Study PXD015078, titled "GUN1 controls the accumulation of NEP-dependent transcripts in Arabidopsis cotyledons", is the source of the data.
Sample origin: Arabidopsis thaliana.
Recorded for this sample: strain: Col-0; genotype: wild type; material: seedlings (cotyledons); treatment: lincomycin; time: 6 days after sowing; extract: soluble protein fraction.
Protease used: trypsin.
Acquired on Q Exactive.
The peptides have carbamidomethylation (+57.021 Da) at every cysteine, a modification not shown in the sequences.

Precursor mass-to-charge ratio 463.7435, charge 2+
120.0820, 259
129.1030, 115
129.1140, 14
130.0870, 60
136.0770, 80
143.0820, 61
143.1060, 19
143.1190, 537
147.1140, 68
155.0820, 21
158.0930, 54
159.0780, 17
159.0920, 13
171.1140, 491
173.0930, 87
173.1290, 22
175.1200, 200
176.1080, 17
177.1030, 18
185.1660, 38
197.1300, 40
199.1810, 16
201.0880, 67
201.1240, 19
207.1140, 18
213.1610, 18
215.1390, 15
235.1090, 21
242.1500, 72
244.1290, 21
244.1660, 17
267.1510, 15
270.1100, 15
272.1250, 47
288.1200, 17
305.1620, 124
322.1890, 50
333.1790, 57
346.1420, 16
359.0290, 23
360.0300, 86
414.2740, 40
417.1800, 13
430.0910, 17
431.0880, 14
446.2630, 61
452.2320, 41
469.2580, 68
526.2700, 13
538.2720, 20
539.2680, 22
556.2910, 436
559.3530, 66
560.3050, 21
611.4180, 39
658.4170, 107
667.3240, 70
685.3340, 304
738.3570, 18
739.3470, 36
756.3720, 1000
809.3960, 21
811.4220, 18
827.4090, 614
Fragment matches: 175.1200 y1; 322.1890 y2; 469.2580 y3; 556.2910 y4; 685.3340 y5; 756.3720 y6; 827.4090 y7; 171.1140 b2; 242.1500 b3; 158.0930 y1-NH3; 305.1620 y2-NH3; 452.2320 y3-NH3; 539.2680 y4-NH3; 667.3240 y5-H2O; 738.3570 y6-H2O; 739.3470 y6-NH3; 809.3960 y7-H2O; 143.1190 a2; 143.0820 int AA; 173.0930 int AE-CO; 201.0880 int AE; 207.1140 int SF-CO; 235.1090 int SF; 270.1100 int AES-H2O; 272.1250 int AAE; 288.1200 int AES; 120.0820 imm. F; 129.1140 imm. R
Call: VAAESFFR
Conf.: very strong, 99%
Bonds covered: 7 of 7; Taxon: Arabidopsis thaliana; Observed mass: 925.472 Da